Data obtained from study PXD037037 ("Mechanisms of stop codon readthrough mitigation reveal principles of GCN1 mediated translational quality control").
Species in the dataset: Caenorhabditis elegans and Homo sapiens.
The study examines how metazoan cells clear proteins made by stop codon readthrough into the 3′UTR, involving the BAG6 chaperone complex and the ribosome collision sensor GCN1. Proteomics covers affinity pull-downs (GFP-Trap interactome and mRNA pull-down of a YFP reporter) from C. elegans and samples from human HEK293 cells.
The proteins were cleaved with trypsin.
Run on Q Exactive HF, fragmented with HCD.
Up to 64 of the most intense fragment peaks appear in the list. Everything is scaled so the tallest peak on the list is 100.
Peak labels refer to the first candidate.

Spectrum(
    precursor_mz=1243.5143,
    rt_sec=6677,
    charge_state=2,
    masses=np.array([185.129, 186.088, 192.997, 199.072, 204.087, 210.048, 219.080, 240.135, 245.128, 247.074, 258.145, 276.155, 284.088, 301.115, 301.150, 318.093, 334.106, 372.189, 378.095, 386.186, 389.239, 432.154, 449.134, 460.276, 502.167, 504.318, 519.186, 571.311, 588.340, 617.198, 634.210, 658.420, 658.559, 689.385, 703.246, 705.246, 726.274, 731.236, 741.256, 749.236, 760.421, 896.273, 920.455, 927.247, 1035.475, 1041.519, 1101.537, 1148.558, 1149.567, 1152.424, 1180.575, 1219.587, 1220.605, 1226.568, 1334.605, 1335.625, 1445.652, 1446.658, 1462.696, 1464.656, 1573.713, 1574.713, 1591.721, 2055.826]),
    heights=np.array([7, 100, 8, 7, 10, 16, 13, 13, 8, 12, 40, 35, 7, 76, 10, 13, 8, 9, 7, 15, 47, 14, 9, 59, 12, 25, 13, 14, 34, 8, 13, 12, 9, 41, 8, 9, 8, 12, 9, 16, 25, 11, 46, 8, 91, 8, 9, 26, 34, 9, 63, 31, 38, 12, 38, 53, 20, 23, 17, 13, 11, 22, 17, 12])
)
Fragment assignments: 276.155 y2; 389.239 y3; 460.276 y4; 588.340 y5; 689.385 y6; 760.421 y7; 920.455 y8; 1035.475 y9; 1148.558 y10; 1219.587 y11; 1334.605 y12; 1462.696 y13; 186.088 b2; 301.115 b3; 432.154 b4; 519.186 b5; 634.210 b6; 749.236 b7; 896.273 b8; 258.145 y2-H2O; 571.311 y5-NH3; 1445.652 y13-NH3; 1573.713 y14-NH3; 284.088 b3-NH3; 502.167 b5-NH3; 617.198 b6-NH3; 731.236 b7-H2O; 185.129 internal AI; 219.080 internal MS; 247.074 internal DM; 301.150 internal ATQ; 318.093 internal SDD; 334.106 internal DMS; 372.189 internal ATQA; 378.095 internal DDM(ox); 449.134 internal DMSD; 1149.567 y10 isotope; 1446.658 y13-NH3 isotope
Candidate peptides:
  NADMSDDM(ox)QQDAIDC(cam)ATQALEK	99%
Modified residues: oxidation on M8 and carbamidomethylation on C15; Chemical formula: C96H156N28O43S3; Share of listed intensity explained: 70%; Cleavages seen: 19 of 21; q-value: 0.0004; Protein match: Dynein light chain 1, cytoplasmic (dlc-1, Q22799)